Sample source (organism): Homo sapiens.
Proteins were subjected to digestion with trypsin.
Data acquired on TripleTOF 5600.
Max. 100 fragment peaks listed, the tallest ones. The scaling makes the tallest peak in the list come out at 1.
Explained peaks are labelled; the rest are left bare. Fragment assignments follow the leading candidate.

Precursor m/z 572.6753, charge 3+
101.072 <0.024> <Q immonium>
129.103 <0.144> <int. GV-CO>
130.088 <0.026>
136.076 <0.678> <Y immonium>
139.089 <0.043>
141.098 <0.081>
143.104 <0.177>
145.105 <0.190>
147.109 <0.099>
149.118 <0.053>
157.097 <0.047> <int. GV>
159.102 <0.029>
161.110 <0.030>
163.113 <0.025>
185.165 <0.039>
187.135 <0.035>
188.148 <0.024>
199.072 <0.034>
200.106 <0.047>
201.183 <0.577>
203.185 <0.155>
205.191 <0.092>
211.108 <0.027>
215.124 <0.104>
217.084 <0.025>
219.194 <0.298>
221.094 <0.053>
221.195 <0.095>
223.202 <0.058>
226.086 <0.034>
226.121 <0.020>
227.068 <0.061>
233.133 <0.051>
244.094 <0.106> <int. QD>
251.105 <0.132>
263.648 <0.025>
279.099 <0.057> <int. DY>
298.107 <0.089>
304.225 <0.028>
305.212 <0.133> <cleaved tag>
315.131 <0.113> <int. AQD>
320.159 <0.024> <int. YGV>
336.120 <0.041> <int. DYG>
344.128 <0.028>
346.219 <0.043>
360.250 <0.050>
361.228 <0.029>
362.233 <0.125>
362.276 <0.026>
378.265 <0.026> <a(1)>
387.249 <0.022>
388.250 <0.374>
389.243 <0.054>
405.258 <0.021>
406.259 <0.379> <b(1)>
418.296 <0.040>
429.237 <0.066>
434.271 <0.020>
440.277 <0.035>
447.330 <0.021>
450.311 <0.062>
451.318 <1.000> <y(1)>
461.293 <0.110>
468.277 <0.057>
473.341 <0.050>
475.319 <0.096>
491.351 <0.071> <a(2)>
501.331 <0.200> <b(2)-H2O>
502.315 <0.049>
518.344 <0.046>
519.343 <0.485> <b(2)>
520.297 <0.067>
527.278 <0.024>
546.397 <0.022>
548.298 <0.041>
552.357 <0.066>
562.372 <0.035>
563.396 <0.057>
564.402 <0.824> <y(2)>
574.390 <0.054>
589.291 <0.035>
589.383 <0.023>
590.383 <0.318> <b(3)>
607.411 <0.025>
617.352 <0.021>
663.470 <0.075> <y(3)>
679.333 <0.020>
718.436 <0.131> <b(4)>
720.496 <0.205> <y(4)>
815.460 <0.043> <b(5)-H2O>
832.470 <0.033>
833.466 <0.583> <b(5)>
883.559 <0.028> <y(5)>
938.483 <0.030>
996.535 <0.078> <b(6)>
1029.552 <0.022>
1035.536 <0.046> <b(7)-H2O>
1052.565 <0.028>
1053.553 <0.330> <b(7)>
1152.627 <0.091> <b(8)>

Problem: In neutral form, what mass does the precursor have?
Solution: A neutral mass of 1715.004 Da follows from (m/z − 1.00728) × 3.

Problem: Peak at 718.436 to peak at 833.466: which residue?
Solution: A residue mass of 115.027, that of aspartate (D), matches the observed gap of 115.030.

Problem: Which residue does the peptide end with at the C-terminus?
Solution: Lysine, symbol K.

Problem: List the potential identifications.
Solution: [iTRAQ8plex]-TIAQDYGVLK[iTRAQ8plex] [very high, 99%]

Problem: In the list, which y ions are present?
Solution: y1, y2, y3, y4 and y5.

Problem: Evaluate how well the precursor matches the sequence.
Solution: Theoretical m/z = 572.6766, thus error = -2.2 ppm.

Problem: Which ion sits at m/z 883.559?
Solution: For m/z 883.559, the assignment is y(5): the last 5 residues (YGVLK), charge 1+.

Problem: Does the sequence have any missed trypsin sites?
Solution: No.